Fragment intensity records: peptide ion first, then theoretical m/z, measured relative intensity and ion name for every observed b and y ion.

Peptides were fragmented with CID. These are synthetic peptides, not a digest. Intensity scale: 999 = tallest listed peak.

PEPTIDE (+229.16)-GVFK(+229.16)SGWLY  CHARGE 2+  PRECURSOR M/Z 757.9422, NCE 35
287.192 40 b1+ | 295.165 10 y2+ | 386.260 60 b2+ | 445.797 100 b4++ | 489.313 80 b5++ | 517.824 270 b6++ | 533.328 40 b3+ | 610.863 999 b7++
667.405 939 b8++ | 890.586 40 b4+ | 977.618 20 b5+ | 982.556 60 y6+ | 1034.640 30 b6+ | 1129.624 100 y7+ | 1220.719 30 b7+ | 1228.693 20 y8+

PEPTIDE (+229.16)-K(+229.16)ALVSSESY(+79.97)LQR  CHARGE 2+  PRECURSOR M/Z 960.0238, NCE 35
303.178 20 y2+ | 416.262 60 y3+ | 574.753 30 y9++ | 587.428 649 b1+ | 630.882 120 b8++ | 631.295 40 y10++ | 658.465 350 b2+ | 659.291 100 y4+
666.813 110 y11++ | 746.323 549 y5+ | 752.397 70 b9++ | 771.549 549 b3+ | 808.939 70 b10++ | 870.618 999 b4+ | 872.968 340 b11++ | 875.366 50 y6+
962.398 10 y7+ | 1044.682 120 b6+ | 1049.430 659 y8+ | 1148.498 310 y9+ | 1173.724 460 b7+ | 1260.756 80 b8+ | 1261.582 250 y10+ | 1332.620 529 y11+
1503.786 50 b9+ | 1616.870 50 b10+ | 1744.929 230 b11+

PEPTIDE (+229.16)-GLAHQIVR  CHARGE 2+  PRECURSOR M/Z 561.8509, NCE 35
175.119 270 y1+ | 258.169 60 y4++ | 274.187 140 y2+ | 287.192 150 b1+ | 304.690 80 b4++ | 326.698 100 y5++ | 362.217 90 y6++ | 368.719 999 b5++
387.271 140 y3+ | 400.276 230 b2+ | 418.759 60 y7++ | 425.261 490 b6++ | 471.313 390 b3+ | 474.795 400 b7++ | 515.330 290 y4+ | 608.372 390 b4+
652.389 200 y5+ | 723.426 260 y6+ | 736.430 190 b5+ | 836.510 120 y7+ | 849.514 240 b6+ | 948.583 430 b7+

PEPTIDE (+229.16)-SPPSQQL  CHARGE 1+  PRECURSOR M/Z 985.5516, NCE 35
317.202 100 b1+ | 388.219 80 y3+ | 414.255 150 b2+ | 572.304 679 y5+ | 598.340 90 b4+ | 669.357 569 y6+ | 854.457 999 b6+

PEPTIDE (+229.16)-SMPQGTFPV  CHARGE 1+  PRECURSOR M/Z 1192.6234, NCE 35
448.243 100 b2+ | 673.354 100 b4+ | 730.376 80 b5+ | 745.388 200 y7+ | 831.423 370 b6+ | 876.428 40 y8+ | 978.492 999 b7+ | 1075.544 40 b8+

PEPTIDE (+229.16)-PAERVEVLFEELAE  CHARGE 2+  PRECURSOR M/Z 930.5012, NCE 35
398.260 10 b2+ | 505.795 20 b7++ | 527.303 30 b3+ | 562.337 60 b8++ | 590.267 20 y5+ | 635.871 90 b9++ | 683.404 20 b4+ | 700.393 310 b10++
737.335 10 y6+ | 764.914 769 b11++ | 767.393 10 y13++ | 782.472 20 b5+ | 821.456 999 b12++ | 850.419 10 y7+ | 856.975 919 b13++ | 911.515 70 b6+
1010.583 70 b7+ | 1123.667 90 b8+ | 1270.736 50 b9+ | 1333.700 20 y11+ | 1399.778 40 b10+ | 1528.821 50 b11+

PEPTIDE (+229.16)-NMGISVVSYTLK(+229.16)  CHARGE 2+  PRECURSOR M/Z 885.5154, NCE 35
344.213 63 b1+ | 376.276 594 y1+ | 475.254 114 b2+ | 489.360 215 y2+ | 519.823 13 y7++ | 532.275 215 b3+ | 590.407 316 y3+ | 645.359 253 b4+
648.392 51 y10++ | 713.912 114 y11++ | 732.391 152 b5+ | 753.471 303 y4+ | 831.460 316 b6+ | 840.503 999 y5+ | 930.528 291 b7+ | 939.571 721 y6+
1017.560 139 b8+ | 1038.640 291 y7+ | 1125.672 771 y8+ | 1180.623 51 b9+ | 1238.756 152 y9+ | 1281.671 139 b10+ | 1295.777 316 y10+ | 1394.755 89 b11+
1426.818 354 y11+

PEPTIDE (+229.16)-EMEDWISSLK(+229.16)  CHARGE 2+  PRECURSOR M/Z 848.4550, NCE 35
359.213 140 b1+ | 376.276 200 y1+ | 489.360 110 y2+ | 490.253 90 b2+ | 576.392 150 y3+ | 603.832 30 y8++ | 619.296 160 b3+ | 663.424 430 y4+
734.323 999 b4+ | 776.508 190 y5+ | 920.402 240 b5+ | 962.587 719 y6+ | 1033.486 240 b6+ | 1077.614 160 y7+ | 1120.518 70 b7+ | 1206.657 80 y8+
1207.550 100 b8+ | 1320.634 70 b9+ | 1337.697 140 y9+

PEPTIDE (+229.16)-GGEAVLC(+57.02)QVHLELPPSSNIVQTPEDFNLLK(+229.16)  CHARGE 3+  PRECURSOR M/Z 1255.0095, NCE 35
376.276 50 y1+ | 473.256 999 b3+ | 489.360 30 y2+ | 544.293 40 b4+ | 640.835 100 b10++ | 643.361 80 b5+ | 697.377 100 b11++ | 716.487 10 y4+
756.445 70 b6+ | 761.898 310 b12++ | 818.440 240 b13++ | 823.472 40 y12++ | 863.555 80 y5+ | 866.966 40 b14++ | 880.493 20 y13++ | 916.476 30 b7+
924.009 20 y14++ | 959.009 20 b16++ | 978.582 10 y6+ | 1002.525 20 b17++ | 1016.052 20 y16++ | 1044.535 70 b8+ | 1059.546 80 b18++ | 1064.578 709 y17++
1107.625 10 y7+ | 1116.088 140 b19++ | 1121.120 40 y18++ | 1143.603 180 b9+ | 1165.622 140 b20++ | 1204.677 330 y8+ | 1229.652 140 b21++ | 1280.662 120 b10+
1305.725 130 y9+ | 1310.713 50 y21++ | 1360.247 10 y22++ | 1393.746 60 b11+ | 1433.784 70 y10+ | 1450.737 120 b25++ | 1504.292 30 y24++ | 1522.789 120 b12+
1524.271 40 b26++ | 1532.852 110 y11+ | 1560.834 30 y25++ | 1581.292 20 b27++ | 1610.368 10 y26++ | 1635.873 460 b13+ | 1637.834 100 b28++ | 1645.936 30 y12+
1694.376 50 b29++ | 1759.979 30 y13+ | 1847.011 10 y14+ | 1934.043 10 y15+